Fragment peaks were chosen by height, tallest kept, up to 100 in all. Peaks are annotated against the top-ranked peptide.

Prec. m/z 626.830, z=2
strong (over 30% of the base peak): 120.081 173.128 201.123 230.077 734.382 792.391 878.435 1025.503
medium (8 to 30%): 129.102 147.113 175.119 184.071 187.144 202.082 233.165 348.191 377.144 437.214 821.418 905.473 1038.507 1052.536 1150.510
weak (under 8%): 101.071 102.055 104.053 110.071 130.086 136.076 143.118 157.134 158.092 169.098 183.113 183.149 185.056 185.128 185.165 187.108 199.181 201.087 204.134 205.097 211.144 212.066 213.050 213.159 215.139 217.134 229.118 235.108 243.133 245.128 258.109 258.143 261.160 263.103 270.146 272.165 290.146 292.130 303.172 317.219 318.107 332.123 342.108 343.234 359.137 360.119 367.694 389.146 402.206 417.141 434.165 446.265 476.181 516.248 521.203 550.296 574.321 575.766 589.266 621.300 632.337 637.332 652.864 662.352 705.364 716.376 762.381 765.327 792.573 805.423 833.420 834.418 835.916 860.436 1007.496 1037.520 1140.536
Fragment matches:
immonium Q 101.071
immonium E 102.055
immonium M 104.053
immonium F 120.081
y1-H2O 129.102
y1-NH3 130.086
y1 147.113
a2 173.128
b2-H2O 183.113
y2-NH3 187.108
b2 201.123
y2 204.134
y3 317.219
b3 348.191
MQE internal 389.146
y4 446.265
SMQE internal 476.181
y5 574.321
y6 705.364
y7 792.391
y8 905.473
y9 1052.536
Candidates:
1. SLFISMQELGK | 90%
Formula: C56H93N13O17S | Intensity explained: 35% | Cleavages seen: 9 of 10 | Precursor neutral mass: 1251.645 Da | Order taken from the database: S1-L2

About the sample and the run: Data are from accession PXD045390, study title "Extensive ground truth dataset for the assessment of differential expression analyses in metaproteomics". A ground-truth metaproteomics dataset built to benchmark statistical methods for differential protein abundance. Six microbes were grown in biological quadruplicate under one or two conditions (temperature, light, medium, or closely related strains) and their peptides were mixed at defined ratios into three background matrices (mouse feces, sterile corn root, gnotobiotic mouse feces), giving 13 mixes of different complexity in quadruplicate; pure cultures were also measured. The proteins had been digested by trypsin. Mass spectrometer: Orbitrap Exploris 480. Fragmentation method: HCD.